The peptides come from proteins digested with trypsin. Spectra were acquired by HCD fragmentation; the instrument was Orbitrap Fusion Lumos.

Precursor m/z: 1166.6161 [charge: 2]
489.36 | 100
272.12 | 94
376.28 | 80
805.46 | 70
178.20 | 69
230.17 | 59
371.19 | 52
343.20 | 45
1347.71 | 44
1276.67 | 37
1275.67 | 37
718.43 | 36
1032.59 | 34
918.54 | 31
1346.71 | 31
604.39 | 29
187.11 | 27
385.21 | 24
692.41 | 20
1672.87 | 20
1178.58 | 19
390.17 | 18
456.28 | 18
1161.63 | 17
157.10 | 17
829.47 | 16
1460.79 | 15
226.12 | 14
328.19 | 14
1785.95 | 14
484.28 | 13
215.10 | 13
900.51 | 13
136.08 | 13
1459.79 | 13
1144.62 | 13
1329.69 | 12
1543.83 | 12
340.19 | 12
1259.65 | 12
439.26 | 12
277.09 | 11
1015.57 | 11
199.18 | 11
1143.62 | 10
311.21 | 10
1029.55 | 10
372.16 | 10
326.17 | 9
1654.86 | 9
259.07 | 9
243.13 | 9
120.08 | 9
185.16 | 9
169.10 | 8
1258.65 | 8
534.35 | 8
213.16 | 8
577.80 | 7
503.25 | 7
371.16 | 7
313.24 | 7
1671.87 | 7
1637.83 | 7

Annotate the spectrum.
376.28: y1 +K[TMT6plex]
489.36: y2 +L
604.39: y3 +D
718.43: y4 +N
805.46: y5 +S
918.54: y6 +L
1032.59: y7 +N
1161.63: y8 +E
1275.67: y9 +N
1346.71: y10 +A
1459.79: y11 +L
157.10: b2 +GV
272.12: b3 +D
371.19: b4 +V
484.28: b5 +I
1015.57: y7-NH3
1143.62: y8-H2O
1258.65: y9-NH3
1329.69: y10-NH3
1671.87: y13-CH4SO
343.20: a4
456.28: a5
185.16: int. VI-CO
187.11: int. VD-CO
213.16: int. VI
215.10: int. VD
243.13: int. IE
259.07: int. EM[Oxidation]-H2O
277.09: int. EM[Oxidation]
328.19: int. DVI
372.16: int. IEM[Oxidation]-H2O
390.17: int. IEM[Oxidation]
503.25: int. IIEM[Oxidation]
230.17: intact tag
1144.62: y8-H2O iso1
1259.65: y9-NH3 iso1
1276.67: y9 iso1
1347.71: y10 iso1
1460.79: y11 iso1

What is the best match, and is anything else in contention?
1. GVDVIIEM[Oxidation]LANENLSNDLK[TMT6plex] (very strong, 99%)

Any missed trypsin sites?
No missed sites.

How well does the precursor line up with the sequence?
Theory gives m/z 1166.6170; the error is then -0.8 ppm.

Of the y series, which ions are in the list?
y1, y2, y3, y4, y5, y6, y7, y8, y9, y10 and y11.

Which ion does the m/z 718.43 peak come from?
m/z 718.43 is labelled y4, which refers to the last 4 residues (NDLK), charge 1+.